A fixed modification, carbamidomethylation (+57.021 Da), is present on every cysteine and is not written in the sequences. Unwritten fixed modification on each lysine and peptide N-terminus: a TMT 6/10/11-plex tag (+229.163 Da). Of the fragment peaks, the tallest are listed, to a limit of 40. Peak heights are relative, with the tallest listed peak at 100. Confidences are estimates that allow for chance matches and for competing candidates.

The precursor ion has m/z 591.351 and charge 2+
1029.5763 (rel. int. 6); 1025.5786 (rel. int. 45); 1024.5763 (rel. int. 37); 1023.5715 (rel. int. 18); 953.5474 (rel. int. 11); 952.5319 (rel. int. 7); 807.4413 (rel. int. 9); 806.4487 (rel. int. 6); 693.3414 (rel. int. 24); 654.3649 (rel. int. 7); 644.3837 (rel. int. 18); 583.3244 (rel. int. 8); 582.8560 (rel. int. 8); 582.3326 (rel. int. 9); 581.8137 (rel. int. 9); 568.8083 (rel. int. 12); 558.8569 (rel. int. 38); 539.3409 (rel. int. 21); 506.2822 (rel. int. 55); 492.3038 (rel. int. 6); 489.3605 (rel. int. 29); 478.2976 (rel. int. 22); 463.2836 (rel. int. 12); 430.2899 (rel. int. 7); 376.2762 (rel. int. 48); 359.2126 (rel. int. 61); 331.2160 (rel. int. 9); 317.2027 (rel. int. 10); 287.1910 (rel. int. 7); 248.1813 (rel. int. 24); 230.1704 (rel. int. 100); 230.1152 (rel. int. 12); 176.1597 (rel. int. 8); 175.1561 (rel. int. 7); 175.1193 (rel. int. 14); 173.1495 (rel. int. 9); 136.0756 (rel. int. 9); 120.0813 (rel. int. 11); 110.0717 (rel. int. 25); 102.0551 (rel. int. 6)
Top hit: GFGSDLK
How sure: strong
Runners-up: SSSMALK - very weak
Modified residues: only the fixed ones | Elemental formula: C48[13C]8H90N10[15N]2O15 | Matched intensity: 29% | Stretches of unproven order: F2-D5
Annotated peaks for the first candidate: 120.0813 imm. F | 230.1704 tag ion | 287.1910 b1 | 376.2762 y1 | 463.2836 a3 | 489.3605 y2 | 693.3414 b5

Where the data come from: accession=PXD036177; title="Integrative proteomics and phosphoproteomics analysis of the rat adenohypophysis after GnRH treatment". The origin of the sample is Rattus norvegicus. Sample details: material: adenohypophysis; multiplexed conditions: negative control and GnRH (gonadorelin) treated. The peptides result from digestion with trypsin. Instrument: Q Exactive HF, HCD.